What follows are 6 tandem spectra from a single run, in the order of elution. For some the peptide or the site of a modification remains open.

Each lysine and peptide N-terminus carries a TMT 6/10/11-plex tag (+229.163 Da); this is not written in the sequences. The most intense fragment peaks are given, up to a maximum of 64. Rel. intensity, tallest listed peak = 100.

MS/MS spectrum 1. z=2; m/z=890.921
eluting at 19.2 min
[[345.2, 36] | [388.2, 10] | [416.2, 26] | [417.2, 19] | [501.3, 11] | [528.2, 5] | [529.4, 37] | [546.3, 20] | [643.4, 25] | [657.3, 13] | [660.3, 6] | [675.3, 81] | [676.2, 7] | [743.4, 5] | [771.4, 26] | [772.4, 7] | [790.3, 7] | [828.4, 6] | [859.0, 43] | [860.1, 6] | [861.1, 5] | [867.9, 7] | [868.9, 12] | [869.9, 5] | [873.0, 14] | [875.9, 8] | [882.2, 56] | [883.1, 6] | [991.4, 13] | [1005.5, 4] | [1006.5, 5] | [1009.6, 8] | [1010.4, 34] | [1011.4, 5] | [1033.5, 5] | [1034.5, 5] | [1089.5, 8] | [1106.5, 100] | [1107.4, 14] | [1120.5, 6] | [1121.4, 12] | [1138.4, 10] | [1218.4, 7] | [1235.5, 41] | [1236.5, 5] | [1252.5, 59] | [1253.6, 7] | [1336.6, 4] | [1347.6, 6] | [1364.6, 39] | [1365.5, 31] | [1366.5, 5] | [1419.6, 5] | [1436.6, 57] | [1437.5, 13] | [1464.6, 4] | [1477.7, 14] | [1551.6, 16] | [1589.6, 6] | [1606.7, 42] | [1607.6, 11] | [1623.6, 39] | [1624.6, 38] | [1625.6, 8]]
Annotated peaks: y3 417.2; y4 546.3; y5 675.3; y6 790.3; y8 1010.4; y9 1138.4; y10 1252.5; y12 1436.6; b1 345.2; b2 416.2; b3 529.4; b4 643.4; b5 771.4; b6 828.4; b7 991.4; b8 1106.5; b9 1235.5; b10 1364.6; b11 1477.7; b12 1606.7; y4-18 528.2; y5-18 657.3; y9-18 1120.5; y9-17 1121.4; y12-17 1419.6; b8-17 1089.5; b9-17 1218.4; b12-17 1589.6; a2 388.2; a3 501.3; a5 743.4; a10 1336.6; precursor-18^2 882.2; y5 M+1 676.2; y8 M+1 1011.4; b8 M+1 1107.4; b9 M+1 1236.5; y10 M+1 1253.6; y12 M+1 1437.5; b12 M+1 1607.6
ID: DAINQGM[Dioxidation]DEELER (prob. 90%)
Formula: C68[13C]4H118N19[15N]O30S
Calculated monoisotopic mass: 1779.8148 Da
Bond coverage: 12 of 12
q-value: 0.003
Species: Homo sapiens
Precursor neutral mass: 1779.827 Da
Order not shown by the fragments: none

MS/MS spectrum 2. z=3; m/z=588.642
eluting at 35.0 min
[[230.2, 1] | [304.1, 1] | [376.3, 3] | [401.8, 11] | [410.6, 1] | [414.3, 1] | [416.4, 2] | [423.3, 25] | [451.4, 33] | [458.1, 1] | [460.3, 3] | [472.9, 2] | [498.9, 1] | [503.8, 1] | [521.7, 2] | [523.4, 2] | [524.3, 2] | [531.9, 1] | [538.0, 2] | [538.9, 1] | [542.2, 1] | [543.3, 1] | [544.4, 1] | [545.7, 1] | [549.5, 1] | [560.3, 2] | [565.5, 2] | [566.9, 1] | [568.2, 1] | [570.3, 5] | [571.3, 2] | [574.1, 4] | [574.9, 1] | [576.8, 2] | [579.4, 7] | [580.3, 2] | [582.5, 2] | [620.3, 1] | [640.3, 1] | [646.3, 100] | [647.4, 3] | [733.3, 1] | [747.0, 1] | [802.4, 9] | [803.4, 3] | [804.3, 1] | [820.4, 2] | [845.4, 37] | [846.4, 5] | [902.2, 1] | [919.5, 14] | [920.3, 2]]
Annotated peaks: y7 845.4; y7^2 423.3; y8^2 472.9; b5 820.4; b6 919.5; b6^2 460.3; b5-18 802.4; b6-18^2 451.4; y7 M+1 846.4
ID: M[Dioxidation]INLSVPDTIDER (prob. 85%)
Formula: C71[13C]4H127N18[15N]O27S
Calculated monoisotopic mass: 1762.8974 Da
Bond coverage: 2 of 12
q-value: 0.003
Precursor neutral mass: 1762.904 Da
Order not shown by the fragments: M1-S5, P7-R13

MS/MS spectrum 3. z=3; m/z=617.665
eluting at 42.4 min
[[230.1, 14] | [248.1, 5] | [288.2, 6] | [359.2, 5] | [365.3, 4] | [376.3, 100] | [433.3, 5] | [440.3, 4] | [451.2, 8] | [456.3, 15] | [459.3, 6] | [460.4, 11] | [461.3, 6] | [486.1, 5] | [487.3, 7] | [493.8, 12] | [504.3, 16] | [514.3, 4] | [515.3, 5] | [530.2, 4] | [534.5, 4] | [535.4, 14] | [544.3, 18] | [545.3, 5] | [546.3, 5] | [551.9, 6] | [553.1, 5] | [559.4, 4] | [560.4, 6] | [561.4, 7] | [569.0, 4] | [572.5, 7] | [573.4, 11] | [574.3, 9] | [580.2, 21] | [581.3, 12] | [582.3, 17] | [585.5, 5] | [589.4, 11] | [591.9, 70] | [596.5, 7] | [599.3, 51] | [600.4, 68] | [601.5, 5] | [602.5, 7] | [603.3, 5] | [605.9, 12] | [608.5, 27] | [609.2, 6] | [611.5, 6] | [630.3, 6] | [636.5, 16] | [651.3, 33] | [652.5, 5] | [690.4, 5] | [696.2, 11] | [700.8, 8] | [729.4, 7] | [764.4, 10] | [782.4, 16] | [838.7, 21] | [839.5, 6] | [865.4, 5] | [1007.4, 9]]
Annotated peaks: y2 288.2; y3 451.2; y4 580.2; y5 651.3; y6 764.4; y7 865.4; b4 630.3; b5 729.4; b7^2 493.8; b8^2 544.3; b9^2 600.4; b10^2 636.5; b11^2 700.8; b12^2 782.4; b8-18^2 535.4; b9-18^2 591.9; y5 M+1 652.5
ID: TVAEVQETLAEM[Dioxidation]IR (prob. 40%)
Precursor neutral mass: 1849.973 Da

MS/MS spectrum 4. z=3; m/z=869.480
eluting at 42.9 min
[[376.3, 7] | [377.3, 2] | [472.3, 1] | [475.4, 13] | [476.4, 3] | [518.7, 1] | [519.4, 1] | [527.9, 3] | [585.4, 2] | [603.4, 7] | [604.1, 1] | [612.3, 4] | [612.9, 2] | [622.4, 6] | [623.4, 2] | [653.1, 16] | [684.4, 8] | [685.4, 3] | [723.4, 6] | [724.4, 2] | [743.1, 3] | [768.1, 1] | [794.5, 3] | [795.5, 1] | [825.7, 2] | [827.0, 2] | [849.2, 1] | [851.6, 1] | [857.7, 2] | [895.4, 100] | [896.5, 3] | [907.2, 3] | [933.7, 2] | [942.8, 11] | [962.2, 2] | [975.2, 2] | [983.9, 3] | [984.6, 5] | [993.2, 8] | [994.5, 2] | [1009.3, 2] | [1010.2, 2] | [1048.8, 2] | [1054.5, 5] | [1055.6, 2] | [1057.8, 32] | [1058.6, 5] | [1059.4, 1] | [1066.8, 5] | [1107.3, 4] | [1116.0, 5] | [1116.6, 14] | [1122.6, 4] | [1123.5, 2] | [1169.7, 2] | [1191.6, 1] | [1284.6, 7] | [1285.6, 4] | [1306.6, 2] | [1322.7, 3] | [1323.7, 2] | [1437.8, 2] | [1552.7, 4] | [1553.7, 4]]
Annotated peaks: y1 376.3; y2 475.4; y3 622.4; y5 794.5; y7 1054.5; y7^2 527.9; y8 1169.7; y9 1284.6; y11^2 743.1; b4 684.4; b8 994.5; b9 1122.6; b10^2 612.3; b11 1322.7; b12 1437.8; b13 1552.7; b16^2 942.8; b10-18^2 603.4; b11-18^2 653.1; b18-18^2 1057.8; y1 M+1 377.3; y2 M+1 476.4; y3 M+1 623.4; b4 M+1 685.4; y5 M+1 795.5; y7 M+1 1055.6; b9 M+1 1123.5; y9 M+1 1285.6; b11 M+1 1323.7; b13 M+1 1553.7
ID: EILVGD[Dehydrated]VGQTVDDPYATFVK (prob. 75%); or EILVGDVGQT[Dehydrated]VDDPYATFVK (prob. 10%)
Species: Homo sapiens
Precursor neutral mass: 2605.418 Da

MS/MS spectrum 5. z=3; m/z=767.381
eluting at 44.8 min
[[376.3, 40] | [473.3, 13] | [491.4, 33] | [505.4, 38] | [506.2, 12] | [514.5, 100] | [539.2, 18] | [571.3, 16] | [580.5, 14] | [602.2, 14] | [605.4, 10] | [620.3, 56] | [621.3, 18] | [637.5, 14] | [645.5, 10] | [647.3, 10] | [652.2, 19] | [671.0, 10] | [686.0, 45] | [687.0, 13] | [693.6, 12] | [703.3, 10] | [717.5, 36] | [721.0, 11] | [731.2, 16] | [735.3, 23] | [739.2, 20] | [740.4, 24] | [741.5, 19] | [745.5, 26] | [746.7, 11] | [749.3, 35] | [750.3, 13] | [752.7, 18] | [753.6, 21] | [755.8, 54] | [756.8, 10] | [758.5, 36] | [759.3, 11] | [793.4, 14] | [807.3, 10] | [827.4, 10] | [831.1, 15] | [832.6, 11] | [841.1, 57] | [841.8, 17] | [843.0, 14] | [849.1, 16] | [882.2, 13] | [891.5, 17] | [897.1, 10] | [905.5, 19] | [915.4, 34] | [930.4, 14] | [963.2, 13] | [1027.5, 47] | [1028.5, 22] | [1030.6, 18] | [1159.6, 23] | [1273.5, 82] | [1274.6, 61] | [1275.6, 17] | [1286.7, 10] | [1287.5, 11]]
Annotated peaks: y1 376.3; y2 491.4; y3 620.3; y5 930.4; y6 1027.5; y6^2 514.5; y9^2 693.6; b3 605.4; b5 915.4; b6 1030.6; b7 1159.6; b7^2 580.5; b8 1273.5; b8^2 637.5; b9^2 686.0; b11^2 841.1; b12^2 905.5; b13^2 963.2; y2-18 473.3; b10-18^2 758.5; a4 740.4; y7^2 or b7-18^2 571.3; y3 M+1 621.3; y6 M+1 1028.5; b8 M+1 1274.6
ID: IDFYFDENPYFEN[Deamidated]K (prob. 99%)
Formula: C104[13C]8H152N18[15N]2O32
Calculated monoisotopic mass: 2299.1091 Da
Bond coverage: 9 of 13
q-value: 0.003
Precursor neutral mass: 2299.121 Da
Order not shown by the fragments: I1-F3, Y4-F5, Y10-F11

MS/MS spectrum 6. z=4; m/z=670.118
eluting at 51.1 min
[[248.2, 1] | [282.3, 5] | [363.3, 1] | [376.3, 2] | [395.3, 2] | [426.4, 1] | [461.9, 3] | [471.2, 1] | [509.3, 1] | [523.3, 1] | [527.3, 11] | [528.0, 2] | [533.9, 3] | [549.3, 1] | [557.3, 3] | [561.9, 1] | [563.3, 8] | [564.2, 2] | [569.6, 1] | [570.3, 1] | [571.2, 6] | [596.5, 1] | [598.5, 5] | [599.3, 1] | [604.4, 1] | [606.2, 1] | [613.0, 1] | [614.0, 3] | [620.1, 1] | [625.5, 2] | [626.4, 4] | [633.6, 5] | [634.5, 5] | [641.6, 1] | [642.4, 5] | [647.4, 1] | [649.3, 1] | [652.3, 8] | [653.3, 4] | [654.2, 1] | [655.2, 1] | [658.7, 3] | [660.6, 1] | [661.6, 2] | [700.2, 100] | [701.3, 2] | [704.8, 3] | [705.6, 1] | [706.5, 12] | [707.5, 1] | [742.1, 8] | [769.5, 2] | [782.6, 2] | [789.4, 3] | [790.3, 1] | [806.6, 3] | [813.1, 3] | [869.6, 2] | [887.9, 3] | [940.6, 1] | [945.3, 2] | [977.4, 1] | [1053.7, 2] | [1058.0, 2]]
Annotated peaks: y5 563.3; y5^2 282.3; y7 789.4; y9^2 533.9; y10^2 598.5; y13^2 704.8; y15^2 813.1; b9^2 527.3; b13^2 706.5; b14^2 742.1; b15^2 806.6; y5 M+1 564.2; y7 M+1 790.3
ID: ILGGVISAISEAAAQ[Deamidated]YNPEPPPPR (prob. 75%); or ILGGVISAISEAAAQYN[Deamidated]PEPPPPR (prob. 10%)
Species: Homo sapiens
Precursor neutral mass: 2676.443 Da

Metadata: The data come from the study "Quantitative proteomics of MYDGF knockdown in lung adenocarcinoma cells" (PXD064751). The sample material stems from Homo sapiens. The study examines which biological processes MYDGF regulates in lung cells, following its identification as a candidate regulator in EGFR wild-type lung adenocarcinoma. Cells from a normal lung fibroblast line, an EGFR wild-type and an EGFR-mutant adenocarcinoma line were treated with control or MYDGF siRNA and compared by TMT 6-plex proteomics. All six runs are strong cation exchange fractions of one pooled TMT mix. Enzyme used for proteolysis: trypsin. MS instrument: Orbitrap Fusion Lumos | fragmentation: CID. Fragment masses are of low resolution, good to about 0.5 m/z.